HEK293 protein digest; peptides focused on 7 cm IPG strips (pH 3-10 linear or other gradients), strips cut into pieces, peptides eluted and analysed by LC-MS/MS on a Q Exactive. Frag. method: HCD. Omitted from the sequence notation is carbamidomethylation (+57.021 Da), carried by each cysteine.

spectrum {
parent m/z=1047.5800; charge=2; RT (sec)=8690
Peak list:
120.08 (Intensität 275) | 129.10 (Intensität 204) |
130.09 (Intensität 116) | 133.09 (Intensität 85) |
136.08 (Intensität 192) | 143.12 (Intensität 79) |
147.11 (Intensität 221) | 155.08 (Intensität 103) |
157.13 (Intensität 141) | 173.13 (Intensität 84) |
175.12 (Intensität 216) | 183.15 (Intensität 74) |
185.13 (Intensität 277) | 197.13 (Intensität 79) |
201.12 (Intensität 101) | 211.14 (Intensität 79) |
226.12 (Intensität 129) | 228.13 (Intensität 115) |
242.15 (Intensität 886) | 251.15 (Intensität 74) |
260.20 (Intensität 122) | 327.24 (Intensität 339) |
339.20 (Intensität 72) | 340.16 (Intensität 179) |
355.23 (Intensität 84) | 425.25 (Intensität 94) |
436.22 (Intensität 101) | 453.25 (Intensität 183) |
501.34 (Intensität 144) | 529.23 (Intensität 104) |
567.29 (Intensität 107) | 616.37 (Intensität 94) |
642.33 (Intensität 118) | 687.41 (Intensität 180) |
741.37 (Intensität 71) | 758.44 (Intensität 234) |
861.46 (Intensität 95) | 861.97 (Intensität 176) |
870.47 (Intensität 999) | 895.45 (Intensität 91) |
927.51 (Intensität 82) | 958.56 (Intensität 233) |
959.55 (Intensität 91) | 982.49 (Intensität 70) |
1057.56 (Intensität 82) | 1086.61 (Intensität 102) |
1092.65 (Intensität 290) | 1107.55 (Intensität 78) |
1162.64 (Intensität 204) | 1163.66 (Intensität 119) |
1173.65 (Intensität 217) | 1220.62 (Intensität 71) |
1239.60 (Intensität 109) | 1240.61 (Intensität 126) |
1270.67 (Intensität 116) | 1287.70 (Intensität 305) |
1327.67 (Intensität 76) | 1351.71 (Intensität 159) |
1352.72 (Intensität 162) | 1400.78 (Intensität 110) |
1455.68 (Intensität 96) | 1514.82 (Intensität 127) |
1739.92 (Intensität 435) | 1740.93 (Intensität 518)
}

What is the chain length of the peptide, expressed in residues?
Peptide length = 21 residues.

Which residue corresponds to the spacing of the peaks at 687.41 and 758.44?
The match is alanine (A): gap 71.03, residue mass 71.04.

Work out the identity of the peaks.
147.11 is y1 +K, 260.20 is y2 +L, 501.34 is y4 +QL, 616.37 is y5 +D, 687.41 is y6 +A, 758.44 is y7 +A, 958.56 is y9 +SL, 1173.65 is y11 +SQ, 1287.70 is y12 +N, 1400.78 is y13 +L, 1514.82 is y14 +N, 1739.92 is y17 +PGA, 870.47 is y17^2, 185.13 is b2 +AL, 242.15 is b3 +G, 355.23 is b4 +L, 129.10 is y1-H2O, 130.09 is y1-NH3, 1270.67 is y12-NH3, 861.46 is y17-H2O^2, 861.97 is y17-NH3^2, 157.13 is a2, 327.24 is a4, 155.08 is int(PG), 173.13 is int(SL-CO), 183.15 is int(LP-CO), 201.12 is int(SL), 211.14 is int(LP), 226.12 is int(PGA), 228.13 is int(NL), 339.20 is int(LPGA), 453.25 is int(PGANL), 567.29 is int(PGANLN), 1740.93 is y17 M+1

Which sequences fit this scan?
ALGLPGANLNSQSLAADQLLK
Match probability: 99%
Also possible: nothing close

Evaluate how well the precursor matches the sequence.
Taking 1047.5813 as the calculated m/z, the error equals -1.3 ppm.

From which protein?
Serine/arginine-rich splicing factor 11 (SRSF11, Q05519), residues 169 to 189.